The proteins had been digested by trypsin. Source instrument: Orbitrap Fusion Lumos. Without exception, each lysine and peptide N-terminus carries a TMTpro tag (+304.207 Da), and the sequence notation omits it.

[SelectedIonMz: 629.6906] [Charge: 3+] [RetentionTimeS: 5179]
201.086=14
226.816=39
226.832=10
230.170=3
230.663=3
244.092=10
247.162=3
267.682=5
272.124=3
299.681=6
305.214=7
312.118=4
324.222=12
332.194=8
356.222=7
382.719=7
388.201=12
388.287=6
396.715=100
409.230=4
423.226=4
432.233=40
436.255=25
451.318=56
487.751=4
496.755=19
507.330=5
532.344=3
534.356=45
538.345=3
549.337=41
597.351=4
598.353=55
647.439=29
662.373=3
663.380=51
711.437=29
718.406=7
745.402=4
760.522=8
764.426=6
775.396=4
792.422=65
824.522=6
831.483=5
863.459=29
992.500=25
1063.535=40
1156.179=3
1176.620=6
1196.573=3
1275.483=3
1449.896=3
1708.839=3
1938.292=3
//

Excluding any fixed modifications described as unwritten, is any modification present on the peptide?
Yes: oxidation on M10.

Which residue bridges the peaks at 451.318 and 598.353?
Peak-to-peak difference 147.035; matches methionine (M) with oxidation, residue mass 147.035.

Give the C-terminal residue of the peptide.
Lysine, K.

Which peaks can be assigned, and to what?
mz,ion
451.32,y1 +K
598.35,y2 +M[Oxidation]
299.68,y2^2
711.44,y3 +L
356.22,y3^2
824.52,y4 +L
436.26,b1 +M
549.34,b2 +I
663.38,b3 +N
792.42,b4 +E
863.46,b5 +A
992.50,b6 +E
1063.54,b7 +A
1176.62,b8 +L
534.36,y2-CH4SO
267.68,y2-CH4SO^2
647.44,y3-CH4SO
324.22,y3-CH4SO^2
760.52,y4-CH4SO
775.40,b4-NH3
764.43,a4
201.09,int EA
244.09,int NE
272.12,int AEA
305.21,intact tag

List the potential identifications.
  MINEAEALLM[Oxidation]K | 99%

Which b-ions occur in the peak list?
b1, b2, b3, b4, b5, b6, b7 and b8.

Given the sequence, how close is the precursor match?
Using the theoretical m/z of 629.6907, one obtains an error of -0.1 ppm.

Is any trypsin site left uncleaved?
Missed cleavages: none.